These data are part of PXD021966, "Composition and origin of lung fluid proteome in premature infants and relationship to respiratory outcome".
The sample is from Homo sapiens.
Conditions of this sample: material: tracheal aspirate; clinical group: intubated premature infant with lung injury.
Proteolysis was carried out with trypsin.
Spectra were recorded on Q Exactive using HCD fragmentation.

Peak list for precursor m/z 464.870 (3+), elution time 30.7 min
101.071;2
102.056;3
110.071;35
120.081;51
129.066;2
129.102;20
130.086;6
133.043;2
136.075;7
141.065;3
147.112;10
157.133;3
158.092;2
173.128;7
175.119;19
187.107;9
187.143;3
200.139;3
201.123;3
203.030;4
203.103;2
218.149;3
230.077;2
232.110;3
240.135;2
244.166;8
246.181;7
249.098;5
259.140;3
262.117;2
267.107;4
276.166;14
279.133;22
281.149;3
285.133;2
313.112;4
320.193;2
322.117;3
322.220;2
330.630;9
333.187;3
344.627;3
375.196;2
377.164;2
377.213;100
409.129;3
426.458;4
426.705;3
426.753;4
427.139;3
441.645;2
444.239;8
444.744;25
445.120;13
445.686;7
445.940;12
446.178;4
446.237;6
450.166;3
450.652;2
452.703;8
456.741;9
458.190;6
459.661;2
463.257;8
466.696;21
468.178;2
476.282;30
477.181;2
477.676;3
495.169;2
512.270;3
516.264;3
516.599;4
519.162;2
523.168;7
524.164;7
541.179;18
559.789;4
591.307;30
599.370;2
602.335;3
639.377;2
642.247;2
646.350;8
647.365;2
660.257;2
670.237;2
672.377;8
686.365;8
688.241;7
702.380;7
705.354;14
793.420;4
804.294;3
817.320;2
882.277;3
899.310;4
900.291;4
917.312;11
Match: EHC(cam)NFNDVTTR
Chance of being right: 0.99
PTMs: carbamidomethylation on C3
Formula: C56H85N19O21S
Share of listed intensity explained: 51%
Bonds covered: 9 of 10
Protein match: CD59 glycoprotein (CD59, P13987)
Residues: 68-78
Taxon: Homo sapiens
Peak annotations: {"a1": 102.056, "imm H": 110.071, "imm F": 120.081, "imm C(cam)": 133.043, "y1-17": 158.092, "int. VT-28": 173.128, "y1": 175.119, "int. VT": 201.123, "int. TT": 203.103, "int. ND": 230.077, "b2-18": 249.098, "y2-17": 259.140, "int. NF": 262.117, "b2": 267.107, "y2": 276.166, "b5^2": 344.627, "y3": 377.213, "b3-18": 409.129, "b3": 427.139, "b7-17^2": 450.652, "y4": 476.282, "b4-18": 523.168, "b4": 541.179, "y5": 591.307, "a5": 660.257, "b5-18": 670.237, "b5": 688.241, "y6": 705.354, "b7-18": 899.310, "b7-17": 900.291, "b7": 917.312}